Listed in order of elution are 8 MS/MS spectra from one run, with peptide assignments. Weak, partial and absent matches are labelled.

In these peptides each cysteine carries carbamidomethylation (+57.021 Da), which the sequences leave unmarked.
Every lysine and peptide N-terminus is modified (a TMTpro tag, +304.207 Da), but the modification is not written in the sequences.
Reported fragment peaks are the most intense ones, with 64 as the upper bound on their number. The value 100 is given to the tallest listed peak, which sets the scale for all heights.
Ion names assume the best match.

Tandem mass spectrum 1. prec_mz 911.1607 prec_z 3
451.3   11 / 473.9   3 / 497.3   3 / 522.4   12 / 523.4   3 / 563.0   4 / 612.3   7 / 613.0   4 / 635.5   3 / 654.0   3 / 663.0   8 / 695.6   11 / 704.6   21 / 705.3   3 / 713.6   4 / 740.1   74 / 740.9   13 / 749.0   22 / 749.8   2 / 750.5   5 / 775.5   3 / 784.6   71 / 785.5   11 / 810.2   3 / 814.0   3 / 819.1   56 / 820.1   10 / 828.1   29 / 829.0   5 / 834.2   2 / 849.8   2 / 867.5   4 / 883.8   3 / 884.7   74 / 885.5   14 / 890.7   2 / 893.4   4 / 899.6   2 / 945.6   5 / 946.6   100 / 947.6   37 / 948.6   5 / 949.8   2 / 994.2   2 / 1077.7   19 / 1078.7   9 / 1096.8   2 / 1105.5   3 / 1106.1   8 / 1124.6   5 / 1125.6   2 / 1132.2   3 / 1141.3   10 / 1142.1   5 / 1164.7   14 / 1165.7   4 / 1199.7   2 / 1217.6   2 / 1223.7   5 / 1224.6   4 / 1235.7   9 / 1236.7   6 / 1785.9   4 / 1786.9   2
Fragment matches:
* 451.3 = y1
* 522.4 = y2
* 635.5 = y3
* 750.5 = y4
* 946.6 = y6
* 473.9 = y6²⁺
* 1077.7 = y7
* 1164.7 = y8
* 1235.7 = y9
* 867.5 = b5
* 1124.6 = b8
* 1223.7 = b9
* 663.0 = b10²⁺
* 713.6 = b11²⁺
* 749.0 = b12²⁺
* 784.6 = b13²⁺
* 828.1 = b14²⁺
* 1785.9 = b15
* 893.4 = b15²⁺
* 1105.5 = b19²⁺
* 1141.3 = b20²⁺
* 695.6 = y11-H2O²⁺
* 740.1 = b12-H2O²⁺
* 775.5 = b13-H2O²⁺
* 819.1 = b14-H2O²⁺
* 884.7 = b15-H2O²⁺
* 1132.2 = b20-H2O²⁺
* 704.6 = y11²⁺ or b11-H2O²⁺
* 523.4 = y2 13C
* 947.6 = y6 13C
* 1078.7 = y7 13C
* 1125.6 = b8 13C
* 1165.7 = y8 13C
* 1224.6 = b9 13C
* 1236.7 = y9 13C
* 1786.9 = b15 13C
Candidates, best first:
* CASMISGLVTTAASMPVDIAK (firm, 99%)
Modifications: only the fixed ones | Calculated mass: 2730.4615 Da | Mass error: -0.5 ppm | Share of listed intensity explained: 84% | Protein's organism: Homo sapiens | Order taken from the database: C1-I5, S6-L8, P16-V17

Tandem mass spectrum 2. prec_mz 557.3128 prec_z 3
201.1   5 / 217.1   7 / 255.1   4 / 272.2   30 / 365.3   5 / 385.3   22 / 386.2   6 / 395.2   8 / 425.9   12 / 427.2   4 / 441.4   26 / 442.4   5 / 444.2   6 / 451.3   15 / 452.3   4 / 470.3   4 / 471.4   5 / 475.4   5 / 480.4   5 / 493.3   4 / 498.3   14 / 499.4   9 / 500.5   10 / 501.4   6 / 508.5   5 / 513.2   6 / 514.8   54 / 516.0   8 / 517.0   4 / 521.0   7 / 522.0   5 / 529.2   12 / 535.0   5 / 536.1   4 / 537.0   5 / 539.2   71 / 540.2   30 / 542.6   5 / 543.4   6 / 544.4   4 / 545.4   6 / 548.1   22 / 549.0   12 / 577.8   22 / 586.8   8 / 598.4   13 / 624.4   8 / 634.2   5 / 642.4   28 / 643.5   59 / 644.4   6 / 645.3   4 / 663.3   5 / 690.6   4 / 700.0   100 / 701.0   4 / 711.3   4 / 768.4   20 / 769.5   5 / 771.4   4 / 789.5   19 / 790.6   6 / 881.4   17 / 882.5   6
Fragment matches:
* 272.2 = y2
* 385.3 = y3
* 498.3 = y4
* 642.4 = y6
* 789.5 = y7
* 395.2 = y7²⁺
* 711.3 = b4
* 768.4 = b5
* 881.4 = b6
* 441.4 = b6²⁺
* 514.8 = b7²⁺
* 586.8 = b9²⁺
* 643.5 = b10²⁺
* 700.0 = b11²⁺
* 255.1 = y2-NH3
* 577.8 = b9-H2O²⁺
* 624.4 = b3 or y6-H2O
* 769.5 = b5 13C
* 790.6 = y7 13C
* 882.5 = b6 13C
Candidates, best first:
* N(+0.98)GFSGLFSGLIPR (good, 95%)
Modifications: deamidation on N1 | Calculated mass: 1668.9160 Da | Mass error: +0.3 ppm | Share of listed intensity explained: 55% | Protein's organism: Homo sapiens | Order taken from the database: N1-S4, S8-G9, P12-R13

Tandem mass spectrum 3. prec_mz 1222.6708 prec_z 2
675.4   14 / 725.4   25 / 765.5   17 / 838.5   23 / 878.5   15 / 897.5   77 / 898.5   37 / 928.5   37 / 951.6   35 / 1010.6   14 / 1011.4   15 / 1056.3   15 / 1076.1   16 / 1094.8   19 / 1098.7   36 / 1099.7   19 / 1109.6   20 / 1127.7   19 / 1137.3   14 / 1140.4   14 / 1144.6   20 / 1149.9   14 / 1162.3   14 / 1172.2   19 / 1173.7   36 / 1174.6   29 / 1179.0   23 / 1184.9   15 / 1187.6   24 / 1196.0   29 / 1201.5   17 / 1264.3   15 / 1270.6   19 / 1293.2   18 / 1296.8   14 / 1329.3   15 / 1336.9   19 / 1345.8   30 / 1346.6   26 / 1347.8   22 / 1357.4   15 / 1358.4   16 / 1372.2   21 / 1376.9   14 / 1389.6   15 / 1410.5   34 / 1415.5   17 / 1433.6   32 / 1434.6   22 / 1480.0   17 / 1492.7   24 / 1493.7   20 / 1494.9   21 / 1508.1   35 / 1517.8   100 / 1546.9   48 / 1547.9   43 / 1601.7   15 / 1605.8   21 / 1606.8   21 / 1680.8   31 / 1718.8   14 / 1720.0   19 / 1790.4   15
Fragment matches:
* 897.5 = y8
* 1010.6 = y9
* 1173.7 = y10
* 1345.8 = y12
* 1492.7 = y13
* 1605.8 = y14
* 1718.8 = y15
* 725.4 = b4
* 838.5 = b5
* 951.6 = b6
* 1098.7 = b7
* 1546.9 = b11
* 1127.7 = a8
* 1270.6 = b9 or y11-H2O
* 898.5 = y8 13C
* 1099.7 = b7 13C
* 1174.6 = y10 13C
* 1346.6 = y12 13C
* 1493.7 = y13 13C
* 1547.9 = b11 13C
* 1606.8 = y14 13C
Candidates, best first:
* VSYALLFGDYLPQNIQAAR picked at isotope +1 (good, 90%)
Modifications: only the fixed ones | Calculated mass: 2442.3232 Da | Share of listed intensity explained: 40% | Protein's organism: Homo sapiens | Order taken from the database: V1-A4, G8-D9, P12-R19

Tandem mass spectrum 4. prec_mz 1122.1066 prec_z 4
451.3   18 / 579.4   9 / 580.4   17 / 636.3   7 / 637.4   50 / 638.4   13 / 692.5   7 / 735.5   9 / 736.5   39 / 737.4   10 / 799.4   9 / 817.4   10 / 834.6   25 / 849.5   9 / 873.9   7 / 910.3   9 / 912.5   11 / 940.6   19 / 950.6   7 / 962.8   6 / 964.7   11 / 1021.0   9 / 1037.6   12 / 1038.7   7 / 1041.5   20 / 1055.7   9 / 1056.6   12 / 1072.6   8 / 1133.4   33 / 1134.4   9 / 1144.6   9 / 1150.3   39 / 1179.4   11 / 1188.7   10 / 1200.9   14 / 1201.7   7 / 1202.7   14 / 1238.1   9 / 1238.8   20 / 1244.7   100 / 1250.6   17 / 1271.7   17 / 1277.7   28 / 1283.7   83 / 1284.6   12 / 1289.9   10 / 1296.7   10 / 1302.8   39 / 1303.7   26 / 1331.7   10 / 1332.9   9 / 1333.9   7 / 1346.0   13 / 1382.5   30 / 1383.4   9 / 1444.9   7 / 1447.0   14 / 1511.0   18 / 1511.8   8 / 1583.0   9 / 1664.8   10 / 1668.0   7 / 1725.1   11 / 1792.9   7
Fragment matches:
* 451.3 = y1
* 580.4 = y2
* 637.4 = y3
* 736.5 = y4
* 849.5 = y5
* 950.6 = y6
* 1037.6 = y7
* 1188.7 = y20²⁺
* 1283.7 = y35³⁺
* 636.3 = b3
* 735.5 = b4
* 834.6 = b5
* 962.8 = b16²⁺
* 1133.4 = b19²⁺
* 1238.8 = b21²⁺
* 1382.5 = b24²⁺
* 1447.0 = b25²⁺
* 1511.0 = b26²⁺
* 1583.0 = b28²⁺
* 1668.0 = b30²⁺
* 1302.8 = y10-H2O
* 638.4 = y3 13C
* 737.4 = y4 13C
* 1038.7 = y7 13C
* 1303.7 = y10-H2O 13C
Candidates, best first:
* FLAVVPSLTDSSESVSGQRPNTSVEQGSGLLSTLVGEK picked at isotope +1 (good, 90%)
Modifications: only the fixed ones | Calculated mass: 4483.3943 Da | Share of listed intensity explained: 48% | Protein's organism: Homo sapiens | Order taken from the database: F1-A3, P6-S16, G17-Q18, P20-N21, T22-V24, G27-S28, G29-L30

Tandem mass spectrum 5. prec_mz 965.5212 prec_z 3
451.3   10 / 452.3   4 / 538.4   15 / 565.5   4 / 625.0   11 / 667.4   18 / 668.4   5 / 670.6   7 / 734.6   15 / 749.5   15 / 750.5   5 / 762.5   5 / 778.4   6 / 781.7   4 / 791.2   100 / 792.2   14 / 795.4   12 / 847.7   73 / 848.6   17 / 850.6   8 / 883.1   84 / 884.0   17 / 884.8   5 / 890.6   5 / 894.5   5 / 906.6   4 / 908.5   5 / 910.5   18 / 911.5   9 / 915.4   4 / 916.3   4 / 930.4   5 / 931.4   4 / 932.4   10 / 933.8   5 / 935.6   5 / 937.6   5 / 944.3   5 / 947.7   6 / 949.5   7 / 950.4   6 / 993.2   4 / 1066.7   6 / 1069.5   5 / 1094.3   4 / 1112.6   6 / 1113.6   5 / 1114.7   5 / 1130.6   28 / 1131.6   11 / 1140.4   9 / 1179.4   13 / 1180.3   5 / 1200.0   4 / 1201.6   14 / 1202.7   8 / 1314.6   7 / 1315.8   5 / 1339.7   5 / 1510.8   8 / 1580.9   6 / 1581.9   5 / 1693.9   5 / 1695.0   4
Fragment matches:
* 451.3 = y1
* 538.4 = y2
* 667.4 = y3
* 795.4 = y4
* 910.5 = y5
* 1130.6 = y7
* 1201.6 = y8
* 1314.6 = y9
* 452.3 = b1
* 749.5 = b4
* 850.6 = b5
* 1066.7 = b7
* 1339.7 = b9
* 734.6 = b10²⁺
* 1580.9 = b11
* 791.2 = b11²⁺
* 1693.9 = b12
* 847.7 = b12²⁺
* 883.1 = b13²⁺
* 993.2 = b15²⁺
* 1114.7 = b17²⁺
* 1179.4 = b18²⁺
* 949.5 = y6-H2O
* 1112.6 = y7-H2O
* 668.4 = y3 13C
* 750.5 = b4 13C
* 911.5 = y5 13C
* 1131.6 = y7 13C
* 1202.7 = y8 13C
* 1315.8 = y9 13C
* 1581.9 = b11 13C
* 1695.0 = b12 13C
Candidates, best first:
* FLAITTDCLQILAYGN(+0.98)QESK (good, 95%)
Modifications: deamidation on N16 | Calculated mass: 2893.5392 Da | Mass error: +0.9 ppm | Share of listed intensity explained: 72% | Order taken from the database: L2-I4, T6-D7, C8-L9, Y14-G15

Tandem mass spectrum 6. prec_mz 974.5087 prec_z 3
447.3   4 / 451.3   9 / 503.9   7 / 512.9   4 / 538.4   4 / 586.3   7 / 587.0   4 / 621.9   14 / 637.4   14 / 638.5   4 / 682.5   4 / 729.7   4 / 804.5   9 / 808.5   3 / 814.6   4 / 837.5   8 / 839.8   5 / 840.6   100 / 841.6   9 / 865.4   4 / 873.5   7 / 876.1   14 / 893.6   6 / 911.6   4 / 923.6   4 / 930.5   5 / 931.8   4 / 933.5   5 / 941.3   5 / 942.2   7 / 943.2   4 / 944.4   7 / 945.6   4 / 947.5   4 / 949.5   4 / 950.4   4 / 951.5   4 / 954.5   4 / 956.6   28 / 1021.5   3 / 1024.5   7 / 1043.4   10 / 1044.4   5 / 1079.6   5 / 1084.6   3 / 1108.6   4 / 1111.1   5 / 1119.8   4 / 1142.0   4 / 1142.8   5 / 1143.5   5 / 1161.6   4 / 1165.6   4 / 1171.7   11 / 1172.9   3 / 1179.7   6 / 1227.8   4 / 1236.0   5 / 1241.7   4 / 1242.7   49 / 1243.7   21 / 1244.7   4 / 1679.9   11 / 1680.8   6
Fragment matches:
* 451.3 = y1
* 637.4 = y2
* 1679.9 = y12
* 840.6 = y12²⁺
* 876.1 = y13²⁺
* 949.5 = y14²⁺
* 682.5 = b3
* 911.6 = b5
* 1024.5 = b6
* 1171.7 = b7
* 1242.7 = b8
* 621.9 = b8²⁺
* 1165.6 = y7-NH3
* 893.6 = b5-H2O
* 1084.6 = b17-H2O²⁺
* 638.5 = y2 13C
* 1172.9 = b7 13C
* 1243.7 = b8 13C
* 1680.8 = y12 13C
Candidates, best first:
* FMVQTIFAPPN(+0.98)TSDMEAVWK (tentative, 60%)

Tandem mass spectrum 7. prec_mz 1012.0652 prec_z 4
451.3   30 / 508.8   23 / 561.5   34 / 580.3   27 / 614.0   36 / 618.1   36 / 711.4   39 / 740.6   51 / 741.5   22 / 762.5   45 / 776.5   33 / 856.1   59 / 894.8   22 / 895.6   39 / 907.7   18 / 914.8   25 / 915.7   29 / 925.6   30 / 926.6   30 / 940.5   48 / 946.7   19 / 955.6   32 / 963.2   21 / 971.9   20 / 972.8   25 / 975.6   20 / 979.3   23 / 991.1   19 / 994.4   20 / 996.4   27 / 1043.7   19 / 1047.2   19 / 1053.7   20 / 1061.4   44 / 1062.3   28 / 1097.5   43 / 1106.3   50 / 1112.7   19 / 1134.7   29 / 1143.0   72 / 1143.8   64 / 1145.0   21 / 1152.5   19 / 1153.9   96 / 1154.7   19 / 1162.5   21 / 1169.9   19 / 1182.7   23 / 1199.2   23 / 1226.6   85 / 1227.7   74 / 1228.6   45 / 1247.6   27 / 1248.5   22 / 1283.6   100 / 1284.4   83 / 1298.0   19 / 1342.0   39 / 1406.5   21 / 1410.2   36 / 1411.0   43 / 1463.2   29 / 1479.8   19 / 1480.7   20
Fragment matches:
* 508.8 = y9²⁺
* 1226.6 = y11
* 614.0 = y11²⁺
* 1479.8 = y14
* 740.6 = y14²⁺
* 894.8 = y22³⁺
* 895.6 = b6
* 1061.4 = b14²⁺
* 1143.0 = b15²⁺
* 1247.6 = b17²⁺
* 1283.6 = b18²⁺
* 1410.2 = b21²⁺
* 1112.7 = y28³⁺ or y10-NH3
* 1227.7 = y11 13C
* 1480.7 = y14 13C
Candidates, best first:
* SIFGDALLIEPLDKYPLAPGVPLPSPQDLM(+15.99)GR picked at isotope +1 (fair, 80%)

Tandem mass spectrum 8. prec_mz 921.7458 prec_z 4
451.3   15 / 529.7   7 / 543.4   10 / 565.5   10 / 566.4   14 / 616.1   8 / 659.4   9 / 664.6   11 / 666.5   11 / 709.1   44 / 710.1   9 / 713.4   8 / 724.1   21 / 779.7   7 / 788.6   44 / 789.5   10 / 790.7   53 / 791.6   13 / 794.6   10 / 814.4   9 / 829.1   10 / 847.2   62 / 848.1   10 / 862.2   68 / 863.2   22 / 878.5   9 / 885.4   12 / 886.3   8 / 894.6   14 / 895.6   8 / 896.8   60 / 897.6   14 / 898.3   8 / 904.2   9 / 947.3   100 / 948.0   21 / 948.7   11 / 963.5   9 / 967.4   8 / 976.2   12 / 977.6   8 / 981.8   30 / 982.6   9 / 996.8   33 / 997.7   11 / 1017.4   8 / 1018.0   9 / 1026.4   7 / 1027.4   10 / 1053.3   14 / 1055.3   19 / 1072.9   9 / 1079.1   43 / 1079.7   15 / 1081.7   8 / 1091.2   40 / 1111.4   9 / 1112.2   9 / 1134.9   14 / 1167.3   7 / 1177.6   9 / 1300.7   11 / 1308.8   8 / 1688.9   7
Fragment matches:
* 451.3 = y1
* 659.4 = y3
* 616.1 = y8²⁺
* 666.5 = y9²⁺
* 724.1 = y10²⁺
* 788.6 = y11²⁺
* 862.2 = y12²⁺
* 947.3 = y14²⁺
* 996.8 = y15²⁺
* 1053.3 = y16²⁺
* 1134.9 = y17²⁺
* 565.5 = b9²⁺
* 709.1 = b12²⁺
* 790.7 = b13²⁺
* 847.2 = b14²⁺
* 896.8 = b15²⁺
* 981.8 = b17²⁺
* 1055.3 = b18²⁺
* 1177.6 = b20²⁺
Candidates, best first:
* AAIGALQEASEAYLVGLFEDTNLCAIHAK (good, 90%)
Modifications: only the fixed ones | Calculated mass: 3682.9526 Da | Mass error: +0.4 ppm | Share of listed intensity explained: 54% | Protein's organism: Homo sapiens | Order taken from the database: A1-A9, S10-A12, G16-L17, N22-I26, H27-A28

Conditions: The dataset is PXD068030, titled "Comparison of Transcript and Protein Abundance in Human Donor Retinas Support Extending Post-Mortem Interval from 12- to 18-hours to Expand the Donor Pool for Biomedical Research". Species: Homo sapiens. Sample conditions: material: retina (macular punch inferior to fovea); mixed in multiplex: post-mortem interval 12 h and 18 h, 7 donors; fraction: high pH fraction 33% acetonitrile. Protease for the digest: trypsin. Measured on Orbitrap Eclipse (CID). Fragment tolerance: 0.5 m/z.